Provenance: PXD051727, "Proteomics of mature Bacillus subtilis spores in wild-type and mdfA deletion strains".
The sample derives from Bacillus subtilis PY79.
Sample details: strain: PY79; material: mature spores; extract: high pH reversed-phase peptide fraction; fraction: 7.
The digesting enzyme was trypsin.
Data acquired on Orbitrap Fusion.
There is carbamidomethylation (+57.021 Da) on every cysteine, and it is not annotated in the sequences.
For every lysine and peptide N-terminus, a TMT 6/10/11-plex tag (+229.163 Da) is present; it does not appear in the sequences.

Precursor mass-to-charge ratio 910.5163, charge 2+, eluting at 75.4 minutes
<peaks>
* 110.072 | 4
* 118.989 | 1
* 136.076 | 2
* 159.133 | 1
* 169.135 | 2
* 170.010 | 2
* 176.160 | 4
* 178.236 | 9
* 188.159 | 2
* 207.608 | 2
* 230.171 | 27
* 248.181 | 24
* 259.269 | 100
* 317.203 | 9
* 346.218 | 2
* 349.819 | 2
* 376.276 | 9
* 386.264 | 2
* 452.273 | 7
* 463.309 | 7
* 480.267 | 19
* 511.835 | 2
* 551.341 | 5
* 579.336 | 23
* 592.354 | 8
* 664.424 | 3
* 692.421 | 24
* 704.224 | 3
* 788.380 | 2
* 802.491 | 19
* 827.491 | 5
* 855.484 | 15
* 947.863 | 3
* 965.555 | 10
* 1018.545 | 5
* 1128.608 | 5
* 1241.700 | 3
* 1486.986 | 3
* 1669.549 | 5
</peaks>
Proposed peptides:
- SYVLYYPIESK, confident, 99%
Modifications: only the fixed ones
Elemental formula: C82[13C]8H136N14[15N]2O23
Precursor error: +0.4 ppm
Neutral mass: 1819.018 Da
Stretches of unproven order: P7-I8
Peak assignments: 230.171 = tag ion, 692.421 = b4, 579.336 = b3, 802.491 = y5, 480.267 = b2, 855.484 = b5, 965.555 = y6, 376.276 = y1, 317.203 = b1, 592.354 = y3, 463.309 = y2, 452.273 = a2, 551.341 = a3, 827.491 = a5, 1128.608 = y7, 1018.545 = b6, 1241.700 = y8, 664.424 = a4, 136.076 = Y immonium